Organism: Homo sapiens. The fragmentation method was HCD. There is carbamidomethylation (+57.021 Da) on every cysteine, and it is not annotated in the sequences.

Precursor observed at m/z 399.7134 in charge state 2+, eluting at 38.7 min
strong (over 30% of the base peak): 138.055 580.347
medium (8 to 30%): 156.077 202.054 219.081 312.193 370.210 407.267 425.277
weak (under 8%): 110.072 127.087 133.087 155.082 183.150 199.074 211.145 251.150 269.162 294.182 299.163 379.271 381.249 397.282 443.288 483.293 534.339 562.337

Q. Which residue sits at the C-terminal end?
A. Histidine, written H.

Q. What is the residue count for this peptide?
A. Residue count: 7.

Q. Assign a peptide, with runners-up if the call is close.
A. AM[Oxidation]PITLH
Reliability: confident, 99%

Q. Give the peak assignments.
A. y1 156.077, y2 269.162, y3 370.210, y4 483.293, y5 580.347, b2 219.081, y2-H2O 251.150, y5-H2O 562.337, b2-CH4SO 155.082, internal PIT-H2O 294.182, internal PIT 312.193, internal PITL 425.277, Imm-H 110.072

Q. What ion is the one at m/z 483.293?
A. For m/z 483.293, the assignment is y4: the last 4 residues (ITLH), charge 1+.

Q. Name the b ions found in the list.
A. b2.

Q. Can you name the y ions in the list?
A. y1, y2, y3, y4 and y5.

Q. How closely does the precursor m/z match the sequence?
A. From the calculated m/z, 399.7126, an error of +2.1 ppm follows.